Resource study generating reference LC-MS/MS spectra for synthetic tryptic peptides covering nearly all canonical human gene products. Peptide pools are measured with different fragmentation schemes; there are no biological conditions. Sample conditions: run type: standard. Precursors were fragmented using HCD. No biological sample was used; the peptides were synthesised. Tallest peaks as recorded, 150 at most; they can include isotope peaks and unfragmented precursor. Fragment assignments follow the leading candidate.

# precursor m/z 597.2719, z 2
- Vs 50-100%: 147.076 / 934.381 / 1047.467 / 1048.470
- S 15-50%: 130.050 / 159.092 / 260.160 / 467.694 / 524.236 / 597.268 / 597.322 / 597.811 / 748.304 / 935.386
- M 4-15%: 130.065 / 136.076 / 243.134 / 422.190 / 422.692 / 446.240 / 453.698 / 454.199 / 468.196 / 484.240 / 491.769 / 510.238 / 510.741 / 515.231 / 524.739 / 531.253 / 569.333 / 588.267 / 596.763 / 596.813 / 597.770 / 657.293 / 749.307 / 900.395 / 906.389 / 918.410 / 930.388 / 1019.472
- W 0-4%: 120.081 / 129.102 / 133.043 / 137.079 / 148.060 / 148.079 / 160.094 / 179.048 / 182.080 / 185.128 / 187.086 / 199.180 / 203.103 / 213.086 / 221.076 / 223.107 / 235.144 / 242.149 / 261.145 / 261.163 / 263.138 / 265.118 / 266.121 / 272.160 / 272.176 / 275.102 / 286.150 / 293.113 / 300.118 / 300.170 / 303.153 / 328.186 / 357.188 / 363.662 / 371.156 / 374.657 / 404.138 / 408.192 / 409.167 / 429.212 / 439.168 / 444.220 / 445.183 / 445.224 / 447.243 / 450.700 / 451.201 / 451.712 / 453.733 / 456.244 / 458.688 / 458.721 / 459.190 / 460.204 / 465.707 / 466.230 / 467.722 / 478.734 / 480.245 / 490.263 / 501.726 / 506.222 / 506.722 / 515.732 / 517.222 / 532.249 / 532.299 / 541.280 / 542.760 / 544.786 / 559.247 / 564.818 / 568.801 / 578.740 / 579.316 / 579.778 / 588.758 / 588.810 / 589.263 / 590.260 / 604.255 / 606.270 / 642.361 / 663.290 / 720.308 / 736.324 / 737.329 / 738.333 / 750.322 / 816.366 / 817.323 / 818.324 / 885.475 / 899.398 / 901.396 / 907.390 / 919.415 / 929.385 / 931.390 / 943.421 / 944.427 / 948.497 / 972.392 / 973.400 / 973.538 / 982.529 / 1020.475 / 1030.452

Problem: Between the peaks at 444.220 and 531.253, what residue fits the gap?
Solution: gap=87.033; residue=serine (S); residue mass=87.032

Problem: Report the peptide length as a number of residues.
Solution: Peptide length = 10 residues.

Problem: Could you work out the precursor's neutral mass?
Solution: First m/z − 1.00728, then × 2: 1192.529 Da.

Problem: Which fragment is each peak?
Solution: {"130.050": "y1-NH3", "133.043": "imm C(cam)", "147.076": "y1", "148.079": "y1 isotope", "159.092": "imm W", "160.094": "imm W isotope", "242.149": "y2-H2O", "243.134": "y2-NH3", "260.160": "y2", "261.163": "y2 isotope", "272.176": "int WL-CO", "286.150": "b2", "300.170": "int WL", "357.188": "b3", "374.657": "b7++", "404.138": "int GC[+57.0215]W", "429.212": "y3-NH3", "444.220": "b4", "445.224": "b4 isotope", "446.240": "y3", "447.243": "y3 isotope", "458.688": "b8-H2O++", "459.190": "b8-H2O++ isotope", "460.204": "int C[+57.0215]WL", "467.694": "b8++", "468.196": "b8++ isotope", "515.231": "b9-H2O++", "515.732": "b9-H2O++ isotope", "517.222": "int GC[+57.0215]WL", "524.236": "b9++", "524.739": "b9++ isotope", "531.253": "b5", "588.758": "p-NH3++", "589.263": "p-NH3++ isotope", "597.268": "p++", "597.770": "p++ isotope", "606.270": "y4", "663.290": "y5", "720.308": "a7", "748.304": "b7", "749.307": "b7 isotope", "750.322": "y6", "906.389": "a8", "907.390": "a8 isotope", "934.381": "b8", "935.386": "b8 isotope", "1019.472": "a9", "1020.475": "a9 isotope", "1047.467": "b9", "1048.470": "b9 isotope"}

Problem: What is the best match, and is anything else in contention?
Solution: REASSGC[+57.0215]WLQ (confidence 99%)

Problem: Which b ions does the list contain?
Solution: b2, b3, b4, b5, b7, b8 and b9.

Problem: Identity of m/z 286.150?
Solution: m/z 286.150 is assigned as b2, that is, the first 2 residues (RE), charge 1+.